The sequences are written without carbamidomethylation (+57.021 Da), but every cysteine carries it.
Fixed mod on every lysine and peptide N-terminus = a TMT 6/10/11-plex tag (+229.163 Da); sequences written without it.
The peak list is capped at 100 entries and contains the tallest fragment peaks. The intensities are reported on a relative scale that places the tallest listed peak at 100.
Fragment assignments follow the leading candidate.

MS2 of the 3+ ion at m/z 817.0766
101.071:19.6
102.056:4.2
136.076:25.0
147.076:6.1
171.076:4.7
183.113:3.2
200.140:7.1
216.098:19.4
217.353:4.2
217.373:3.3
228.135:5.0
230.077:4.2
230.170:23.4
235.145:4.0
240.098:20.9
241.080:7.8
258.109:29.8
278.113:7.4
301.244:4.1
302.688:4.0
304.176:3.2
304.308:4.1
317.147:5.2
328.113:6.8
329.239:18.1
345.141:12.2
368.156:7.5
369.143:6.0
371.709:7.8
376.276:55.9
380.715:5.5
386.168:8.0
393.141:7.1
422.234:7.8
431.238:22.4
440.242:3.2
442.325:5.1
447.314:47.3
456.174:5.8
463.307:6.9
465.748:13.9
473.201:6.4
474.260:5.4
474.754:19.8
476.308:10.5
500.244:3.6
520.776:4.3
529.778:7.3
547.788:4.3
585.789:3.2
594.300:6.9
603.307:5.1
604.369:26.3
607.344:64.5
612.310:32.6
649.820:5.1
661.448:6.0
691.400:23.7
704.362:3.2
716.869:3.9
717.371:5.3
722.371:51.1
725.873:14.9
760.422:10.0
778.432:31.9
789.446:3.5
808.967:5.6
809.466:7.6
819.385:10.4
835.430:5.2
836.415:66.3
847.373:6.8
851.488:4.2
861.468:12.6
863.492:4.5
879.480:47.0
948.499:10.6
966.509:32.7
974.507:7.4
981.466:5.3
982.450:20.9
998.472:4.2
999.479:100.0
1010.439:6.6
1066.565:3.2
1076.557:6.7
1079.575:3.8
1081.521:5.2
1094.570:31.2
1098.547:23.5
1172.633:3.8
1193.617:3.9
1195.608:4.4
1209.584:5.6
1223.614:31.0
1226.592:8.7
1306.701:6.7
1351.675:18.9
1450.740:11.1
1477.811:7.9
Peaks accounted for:
mz,ion
376.28,y1+ +K
447.31,y2+ +A
607.34,y3+ +C
304.18,y3++
722.37,y4+ +D
836.42,y5+ +N
999.48,y6+ +Y
500.24,y6++
1098.55,y7+ +V
329.24,b1+ +V
476.31,b2+ +F
604.37,b3+ +Q
691.40,b4+ +S
778.43,b5+ +S
879.48,b6+ +T
966.51,b7+ +S
1094.57,b8+ +Q
1223.61,b9+ +E
1351.68,b10+ +Q
1450.74,b11+ +V
704.36,y4-H2O+
819.39,y5-NH3+
981.47,y6-H2O+
982.45,y6-NH3+
1081.52,y7-NH3+
1209.58,y8-NH3+
760.42,b5-H2O+
861.47,b6-H2O+
948.50,b7-H2O+
1076.56,b8-H2O+
301.24,a1+
851.49,a6+
200.14,internal QV-CO
216.10,internal QS
228.14,internal QV
230.08,internal ND
240.10,internal QE-H2O
258.11,internal QE
278.11,internal YN
317.15,internal TSQ
345.14,internal SQE
368.16,internal QEQ-H2O
386.17,internal QEQ
393.14,internal YND
473.20,internal SQEQ
101.07,imm Q
102.06,imm E
136.08,imm Y
230.17,intact tag
First choice: VFQSSTSQEQVYNDCAK
ID confidence: secure
Other candidates: none
PTMs: only the fixed ones
Elemental formula: C99[13C]8H167N25[15N]2O36S
Mass error: +3.4 ppm
Share of listed intensity explained: 74%
Species: Rattus norvegicus
Order not shown by the fragments: none
Probable co-eluting peptide: VLNSESDVVSK/2 at m/z 817.97, with b2+ 442.33, y2+ 463.31, y4+ 661.45, b7+ 974.51, y8+ 1079.58, b9+ 1172.63, y9+ 1193.62, y10+ 1306.70

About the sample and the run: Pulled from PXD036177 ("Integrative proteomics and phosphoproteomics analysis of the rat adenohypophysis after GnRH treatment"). The sample analysed here came from Rattus norvegicus. Conditions of this sample: material: adenohypophysis; multiplexed conditions: negative control and GnRH (gonadorelin) treated. The peptides result from digestion with trypsin. Instrument: Q Exactive HF; fragmentation: HCD.